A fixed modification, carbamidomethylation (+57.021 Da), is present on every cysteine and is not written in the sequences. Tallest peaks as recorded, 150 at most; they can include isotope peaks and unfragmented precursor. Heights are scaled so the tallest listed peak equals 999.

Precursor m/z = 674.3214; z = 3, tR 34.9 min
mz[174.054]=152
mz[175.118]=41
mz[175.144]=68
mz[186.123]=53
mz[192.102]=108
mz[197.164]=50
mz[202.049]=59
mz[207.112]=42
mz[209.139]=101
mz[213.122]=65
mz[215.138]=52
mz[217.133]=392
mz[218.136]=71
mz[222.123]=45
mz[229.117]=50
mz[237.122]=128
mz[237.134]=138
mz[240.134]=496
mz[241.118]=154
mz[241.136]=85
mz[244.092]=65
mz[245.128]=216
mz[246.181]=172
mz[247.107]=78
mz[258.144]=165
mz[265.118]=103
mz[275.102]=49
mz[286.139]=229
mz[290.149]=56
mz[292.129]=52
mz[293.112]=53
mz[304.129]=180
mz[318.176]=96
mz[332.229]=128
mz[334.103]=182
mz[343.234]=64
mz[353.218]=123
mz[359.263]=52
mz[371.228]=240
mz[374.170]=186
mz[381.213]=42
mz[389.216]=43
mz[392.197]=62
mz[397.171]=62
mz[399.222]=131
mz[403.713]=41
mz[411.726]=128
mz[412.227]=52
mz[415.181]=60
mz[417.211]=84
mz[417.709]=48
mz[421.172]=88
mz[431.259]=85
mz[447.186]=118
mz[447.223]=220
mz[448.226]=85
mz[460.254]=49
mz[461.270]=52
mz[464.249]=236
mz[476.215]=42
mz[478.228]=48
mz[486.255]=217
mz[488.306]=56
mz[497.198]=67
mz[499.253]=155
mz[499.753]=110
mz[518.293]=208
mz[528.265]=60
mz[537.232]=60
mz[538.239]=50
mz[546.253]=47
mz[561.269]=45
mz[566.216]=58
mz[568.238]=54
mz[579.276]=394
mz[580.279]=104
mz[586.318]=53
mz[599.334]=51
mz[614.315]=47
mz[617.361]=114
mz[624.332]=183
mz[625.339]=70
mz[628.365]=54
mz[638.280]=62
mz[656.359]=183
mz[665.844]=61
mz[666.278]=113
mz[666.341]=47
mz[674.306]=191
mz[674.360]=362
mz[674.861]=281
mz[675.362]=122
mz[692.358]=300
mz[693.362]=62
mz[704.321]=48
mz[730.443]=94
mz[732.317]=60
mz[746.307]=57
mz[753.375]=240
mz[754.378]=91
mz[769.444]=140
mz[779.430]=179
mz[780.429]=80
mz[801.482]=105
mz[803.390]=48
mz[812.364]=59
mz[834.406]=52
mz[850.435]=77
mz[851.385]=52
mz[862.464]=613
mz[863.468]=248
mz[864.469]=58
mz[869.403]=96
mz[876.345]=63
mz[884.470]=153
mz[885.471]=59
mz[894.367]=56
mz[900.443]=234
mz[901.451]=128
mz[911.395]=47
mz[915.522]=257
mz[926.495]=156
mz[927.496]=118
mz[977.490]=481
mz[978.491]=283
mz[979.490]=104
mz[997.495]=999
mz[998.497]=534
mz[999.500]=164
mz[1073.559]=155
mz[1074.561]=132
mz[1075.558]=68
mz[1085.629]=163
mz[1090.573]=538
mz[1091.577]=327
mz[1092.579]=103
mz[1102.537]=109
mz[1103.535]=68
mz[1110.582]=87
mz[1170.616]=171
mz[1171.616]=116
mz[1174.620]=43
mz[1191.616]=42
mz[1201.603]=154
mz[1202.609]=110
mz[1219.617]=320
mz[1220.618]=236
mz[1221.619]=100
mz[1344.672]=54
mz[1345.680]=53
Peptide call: VGNNEYSFIPFEYEGKK, 0.99
Precursor error: -7.6 ppm
Explained intensity: 17%
Precursor neutral mass: 2019.942 Da
Residues whose order the peaks leave open: V1-Y6, S7-F8, G15-K17
Assigned peaks:
| m/z | ion |
|---|---|
| 332.229 | y3 |
| 461.270 | y4 |
| 497.198 | b5-NH3 |
| 499.253 | y8++ |
| 499.753 | y8++ iso1 |
| 624.332 | y5 |
| 625.339 | y5 iso1 |
| 746.307 | b7-H2O |
| 753.375 | y6 |
| 754.378 | y6 iso1 |
| 894.367 | b8-NH3 |
| 900.443 | y7 |
| 901.451 | y7 iso1 |
| 997.495 | y8 |
| 998.497 | y8 iso1 |
| 999.500 | y8 iso2 |
| 1110.582 | y9 |
| 1344.672 | y11 |
| 1345.680 | y11 iso1 |

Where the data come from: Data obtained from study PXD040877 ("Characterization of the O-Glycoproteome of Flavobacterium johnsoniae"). The sample was taken from Flavobacterium johnsoniae UW101. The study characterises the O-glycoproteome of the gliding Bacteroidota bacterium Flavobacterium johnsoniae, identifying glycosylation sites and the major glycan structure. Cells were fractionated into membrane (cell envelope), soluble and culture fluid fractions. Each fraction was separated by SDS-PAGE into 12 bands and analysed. Experimental condition: strain: UW101; material: soluble fraction; extract: SDS-PAGE gel bands, trypsin digest. Digestion: trypsin. MS/MS acquired on Orbitrap Fusion Lumos.